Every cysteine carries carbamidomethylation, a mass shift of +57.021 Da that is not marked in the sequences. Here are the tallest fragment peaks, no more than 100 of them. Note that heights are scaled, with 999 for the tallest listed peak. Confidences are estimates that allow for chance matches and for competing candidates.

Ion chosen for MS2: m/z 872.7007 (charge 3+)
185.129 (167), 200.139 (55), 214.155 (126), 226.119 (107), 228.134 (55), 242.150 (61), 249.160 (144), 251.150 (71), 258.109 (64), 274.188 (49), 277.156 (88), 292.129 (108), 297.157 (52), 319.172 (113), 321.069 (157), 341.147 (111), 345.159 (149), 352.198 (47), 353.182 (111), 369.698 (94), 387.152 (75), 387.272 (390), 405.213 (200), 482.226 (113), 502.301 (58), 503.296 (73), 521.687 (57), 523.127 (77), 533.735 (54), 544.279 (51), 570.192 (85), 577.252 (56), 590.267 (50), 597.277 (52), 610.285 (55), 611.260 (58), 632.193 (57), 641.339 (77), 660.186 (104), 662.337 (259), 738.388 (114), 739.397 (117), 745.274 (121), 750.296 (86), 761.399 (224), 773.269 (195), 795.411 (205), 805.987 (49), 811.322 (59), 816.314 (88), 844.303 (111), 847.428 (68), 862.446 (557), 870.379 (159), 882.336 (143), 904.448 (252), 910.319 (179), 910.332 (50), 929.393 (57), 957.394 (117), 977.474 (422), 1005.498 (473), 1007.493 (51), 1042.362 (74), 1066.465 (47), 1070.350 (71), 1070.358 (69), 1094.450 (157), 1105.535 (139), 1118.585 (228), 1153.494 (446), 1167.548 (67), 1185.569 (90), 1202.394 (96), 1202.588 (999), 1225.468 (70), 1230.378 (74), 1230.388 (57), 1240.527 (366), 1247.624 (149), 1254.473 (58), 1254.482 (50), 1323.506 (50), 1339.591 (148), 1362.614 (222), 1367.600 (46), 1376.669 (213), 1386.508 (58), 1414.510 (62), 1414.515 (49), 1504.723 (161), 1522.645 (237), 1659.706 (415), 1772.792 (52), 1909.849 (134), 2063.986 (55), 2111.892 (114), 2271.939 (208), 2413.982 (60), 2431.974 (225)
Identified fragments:
185.13 b2
226.12 internal PQ
251.15 internal HL
274.19 y2
321.07 internal CC
341.15 internal PQD
345.16 b3
387.27 y3
502.30 y4
523.13 internal CCSD
662.34 y5
761.40 y6
816.31 a7
844.30 b7
862.45 y7
929.39 a8
957.39 b8
977.47 y8
1094.45 b9
1105.54 y9
1185.57 y10-NH3
1202.59 y10
1254.48 b10
1362.61 y11
1414.51 b11
1522.65 y12
1659.71 y13
1772.79 y14
1909.85 y15
2111.89 y17
2271.94 y18
2431.97 y19
Match: AICCSDHLHCCPQDTVCDLVR, probability 99%
Formula: C103H166N34O36S5; Intensity explained: 46%; Cleavages seen: 17 of 20; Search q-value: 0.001; Organism: Canis lupus; Peptide ends: one end was not made by the enzyme

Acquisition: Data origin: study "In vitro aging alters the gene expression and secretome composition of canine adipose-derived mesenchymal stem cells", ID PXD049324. organism=Canis lupus familiaris. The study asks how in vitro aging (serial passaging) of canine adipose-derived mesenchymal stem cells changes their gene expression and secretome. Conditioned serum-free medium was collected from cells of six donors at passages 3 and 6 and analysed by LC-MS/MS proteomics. Conditions of this sample: strain: adipose-derived mesenchymal stem cells; material: secretome (conditioned culture medium); health: healthy donor; medium: serum-free DMEM low glucose, 48 h; extract: TCA/deoxycholate protein precipitation, trypsin digest. The sample was digested using trypsin. Analysis was carried out on Q Exactive Plus.